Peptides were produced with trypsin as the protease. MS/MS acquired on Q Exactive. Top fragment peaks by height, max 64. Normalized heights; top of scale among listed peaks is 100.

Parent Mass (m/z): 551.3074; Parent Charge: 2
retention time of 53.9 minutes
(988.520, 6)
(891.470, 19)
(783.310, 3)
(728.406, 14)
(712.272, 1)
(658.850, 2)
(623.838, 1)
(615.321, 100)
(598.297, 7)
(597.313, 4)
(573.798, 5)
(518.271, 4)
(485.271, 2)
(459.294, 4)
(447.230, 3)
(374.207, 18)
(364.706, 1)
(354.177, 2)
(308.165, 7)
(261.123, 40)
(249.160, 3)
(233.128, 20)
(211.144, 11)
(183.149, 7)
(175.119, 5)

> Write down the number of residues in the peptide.
The peptide has 10 residues.

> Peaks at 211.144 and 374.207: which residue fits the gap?
It works out to 163.063, which fits tyrosine (Y) (residue mass 163.063).

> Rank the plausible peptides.
IPYIPAGQSR [99%]

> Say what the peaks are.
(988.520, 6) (y(9))
(891.470, 19) (y(8))
(783.310, 3) (?)
(728.406, 14) (y(7))
(712.272, 1) (?)
(658.850, 2) (?)
(623.838, 1) (?)
(615.321, 100) (y(6))
(598.297, 7) (y(6)-NH3)
(597.313, 4) (y(6)-H2O)
(573.798, 5) (?)
(518.271, 4) (y(5))
(485.271, 2) (?)
(459.294, 4) (?)
(447.230, 3) (y(4))
(374.207, 18) (b(3))
(364.706, 1) (y(7)^2)
(354.177, 2) (int. PAGQ)
(308.165, 7) (y(6)^2)
(261.123, 40) (int. PY)
(249.160, 3) (?)
(233.128, 20) (int. PY-CO)
(211.144, 11) (b(2))
(183.149, 7) (a(2))
(175.119, 5) (y(1))

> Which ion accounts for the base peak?
At m/z 615.321: y(6), corresponding to the last 6 residues (PAGQSR), charge 1+.

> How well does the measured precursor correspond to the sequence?
Since the calculated m/z is 551.3062, the error works out to +2.2 ppm.

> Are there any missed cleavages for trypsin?
No missed sites.

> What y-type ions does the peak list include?
y1, y4, y5, y6, y7, y8 and y9.